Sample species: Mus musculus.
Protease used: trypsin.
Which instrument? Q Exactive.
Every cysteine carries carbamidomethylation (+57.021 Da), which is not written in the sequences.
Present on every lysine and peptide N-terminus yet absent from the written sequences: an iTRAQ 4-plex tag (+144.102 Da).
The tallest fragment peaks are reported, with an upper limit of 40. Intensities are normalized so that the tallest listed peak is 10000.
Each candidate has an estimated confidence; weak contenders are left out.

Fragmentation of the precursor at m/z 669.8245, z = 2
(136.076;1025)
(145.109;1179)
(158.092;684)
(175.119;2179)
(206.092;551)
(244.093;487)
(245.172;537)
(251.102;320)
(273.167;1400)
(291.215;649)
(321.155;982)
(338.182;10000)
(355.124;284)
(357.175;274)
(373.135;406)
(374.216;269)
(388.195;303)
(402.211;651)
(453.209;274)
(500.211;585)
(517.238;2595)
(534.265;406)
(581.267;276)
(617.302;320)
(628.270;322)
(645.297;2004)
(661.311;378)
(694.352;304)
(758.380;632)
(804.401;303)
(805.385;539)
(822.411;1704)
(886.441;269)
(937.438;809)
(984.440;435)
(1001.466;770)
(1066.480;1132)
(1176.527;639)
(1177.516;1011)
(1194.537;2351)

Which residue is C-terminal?
The residue is arginine (R).

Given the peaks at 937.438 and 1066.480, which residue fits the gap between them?
The difference is 129.042, which corresponds to glutamate (E), residue mass 129.043.

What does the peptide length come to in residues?
9 residues long.

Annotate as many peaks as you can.
y1 at 175.119, y2 at 338.182, y3 at 453.209, y4 at 581.267, y5 at 694.352, y6 at 822.411, y7 at 937.438, y8 at 1066.480, b1 at 273.167, b2 at 402.211, b3 at 517.238, b4 at 645.297, b5 at 758.380, b6 at 886.441, b7 at 1001.466, y1-NH3 at 158.092, y2-NH3 at 321.155, y6-H2O at 804.401, y6-NH3 at 805.385, b3-NH3 at 500.211, b4-NH3 at 628.270, b7-NH3 at 984.440, a1 at 245.172, a2 at 374.216, a4 at 617.302, prec-NH3++ at 661.311, int(DQ) at 244.093, int(EDQ-H2O) at 355.124, int(DQL) at 357.175, int(EDQ) at 373.135, immonium Y at 136.076, whole tag at 145.109

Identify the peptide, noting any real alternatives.
QEDQLQDYR
Match probability: 99%

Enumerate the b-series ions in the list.
b1, b2, b3, b4, b5, b6 and b7.

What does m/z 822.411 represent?
The peak at m/z 822.411 comes from y6, that is, the last 6 residues (QLQDYR), charge 1+.